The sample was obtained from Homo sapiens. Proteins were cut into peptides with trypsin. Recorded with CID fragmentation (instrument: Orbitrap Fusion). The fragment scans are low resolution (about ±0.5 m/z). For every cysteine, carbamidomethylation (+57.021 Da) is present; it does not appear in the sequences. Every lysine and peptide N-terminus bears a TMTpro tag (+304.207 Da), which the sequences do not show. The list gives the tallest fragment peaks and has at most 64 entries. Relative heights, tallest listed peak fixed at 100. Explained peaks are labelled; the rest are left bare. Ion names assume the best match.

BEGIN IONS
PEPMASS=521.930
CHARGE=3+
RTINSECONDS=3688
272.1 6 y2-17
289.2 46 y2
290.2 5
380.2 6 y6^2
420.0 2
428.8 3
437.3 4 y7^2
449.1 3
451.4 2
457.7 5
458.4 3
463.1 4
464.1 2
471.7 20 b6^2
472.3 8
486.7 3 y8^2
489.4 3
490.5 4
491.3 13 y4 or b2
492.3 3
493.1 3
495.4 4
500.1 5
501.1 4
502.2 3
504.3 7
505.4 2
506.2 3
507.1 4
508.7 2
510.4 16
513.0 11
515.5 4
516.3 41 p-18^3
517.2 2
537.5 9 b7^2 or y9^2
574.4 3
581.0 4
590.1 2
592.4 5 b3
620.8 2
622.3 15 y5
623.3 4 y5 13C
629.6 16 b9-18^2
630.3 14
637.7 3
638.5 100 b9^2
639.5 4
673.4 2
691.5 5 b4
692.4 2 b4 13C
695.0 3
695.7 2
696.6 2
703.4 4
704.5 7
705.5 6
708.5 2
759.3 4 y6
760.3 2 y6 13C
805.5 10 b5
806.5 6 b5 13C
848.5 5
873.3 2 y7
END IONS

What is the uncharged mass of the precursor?
1562.768 Da, obtained as 3 × (m/z − 1.00728).

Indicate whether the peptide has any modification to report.
No, there is none to report.

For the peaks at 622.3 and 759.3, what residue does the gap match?
They sit 137.0 apart, and that matches histidine (H) (residue mass 137.1).

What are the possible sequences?
SVTVNHMSDNR
Posterior probability: 0.99

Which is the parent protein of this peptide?
Bridge-like lipid transfer protein family member 3B (BLTP3B, A0JNW5), residues 922 to 932.

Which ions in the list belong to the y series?
y2, y5, y6, y7 and y8.

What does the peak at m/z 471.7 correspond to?
m/z 471.7 is b6^2: the first 6 residues (SVTVNH), charge 2+.